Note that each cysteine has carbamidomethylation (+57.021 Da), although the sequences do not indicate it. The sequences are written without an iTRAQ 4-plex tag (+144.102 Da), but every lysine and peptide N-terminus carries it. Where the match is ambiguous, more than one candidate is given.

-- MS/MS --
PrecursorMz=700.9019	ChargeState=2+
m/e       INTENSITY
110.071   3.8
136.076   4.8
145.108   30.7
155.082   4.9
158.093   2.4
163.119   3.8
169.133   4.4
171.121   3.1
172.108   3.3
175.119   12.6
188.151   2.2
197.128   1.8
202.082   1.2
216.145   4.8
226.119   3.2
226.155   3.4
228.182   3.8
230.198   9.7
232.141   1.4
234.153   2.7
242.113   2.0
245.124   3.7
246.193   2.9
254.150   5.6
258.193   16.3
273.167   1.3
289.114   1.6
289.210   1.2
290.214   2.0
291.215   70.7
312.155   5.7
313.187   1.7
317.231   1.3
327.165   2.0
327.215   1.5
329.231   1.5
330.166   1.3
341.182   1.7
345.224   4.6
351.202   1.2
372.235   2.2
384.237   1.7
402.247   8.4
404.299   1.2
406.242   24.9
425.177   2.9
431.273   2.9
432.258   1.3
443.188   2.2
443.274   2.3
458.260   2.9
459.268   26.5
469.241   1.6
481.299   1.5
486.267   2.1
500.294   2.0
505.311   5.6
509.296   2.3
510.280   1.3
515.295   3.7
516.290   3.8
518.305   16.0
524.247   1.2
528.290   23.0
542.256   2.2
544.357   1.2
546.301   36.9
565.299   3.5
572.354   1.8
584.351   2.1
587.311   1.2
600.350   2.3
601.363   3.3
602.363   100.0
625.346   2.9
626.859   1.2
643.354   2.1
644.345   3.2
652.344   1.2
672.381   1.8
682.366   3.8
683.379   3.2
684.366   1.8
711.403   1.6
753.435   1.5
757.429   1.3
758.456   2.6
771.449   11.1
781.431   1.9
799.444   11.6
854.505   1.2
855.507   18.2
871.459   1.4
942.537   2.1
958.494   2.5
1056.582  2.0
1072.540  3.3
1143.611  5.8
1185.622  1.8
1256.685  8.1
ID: LSGGSPGVPVDK (confidence 99%)
PTMs: only the fixed ones
Explained intensity: 76%
Bond coverage: 10 of 11
From protein: Monofunctional C1-tetrahydrofolate synthase, mitochondrial (Mthfd1l, Q3V3R1)
Location: 299-310
Organism: Mus musculus
Neutral mass: 1399.789 Da
Order taken from the database: G7-V8
Peak annotations: y1 at 291.215; y2 at 406.242; y3 at 505.311; y4 at 602.363; y6 at 758.456; y7 at 855.507; y8 at 942.537; y10 at 1056.582; y11 at 1143.611; b1 at 258.193; b2 at 345.224; b3 at 402.247; b4 at 459.268; b5 at 546.301; b6 at 643.354; b8 at 799.444; y4-H2O at 584.351; b2-H2O at 327.215; b3-H2O at 384.237; b5-H2O at 528.290; b6-H2O at 625.346; b7-H2O at 682.366; b8-H2O at 781.431; a1 at 230.198; a2 at 317.231; a4 at 431.273; a5 at 518.305; a8 at 771.449; internal-PG at 155.082; internal-VP-CO at 169.133; internal-VP at 197.128; internal-SGG at 202.082; internal-GSP at 242.113; internal-PGV at 254.150; internal-SGGS at 289.114; internal-PVD at 312.155; internal-SPGV at 341.182; internal-PGVP at 351.202; internal-PGVPVD at 565.299; cleaved tag at 145.108

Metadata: The sample is from Mus musculus. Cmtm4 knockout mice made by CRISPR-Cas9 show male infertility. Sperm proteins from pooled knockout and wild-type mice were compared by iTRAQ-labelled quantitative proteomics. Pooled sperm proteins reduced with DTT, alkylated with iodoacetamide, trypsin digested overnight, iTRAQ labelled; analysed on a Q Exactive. The sample: material: sperm; itraq mix: Cmtm4 knockout and wild type. The protease here was trypsin. MS used: Q Exactive.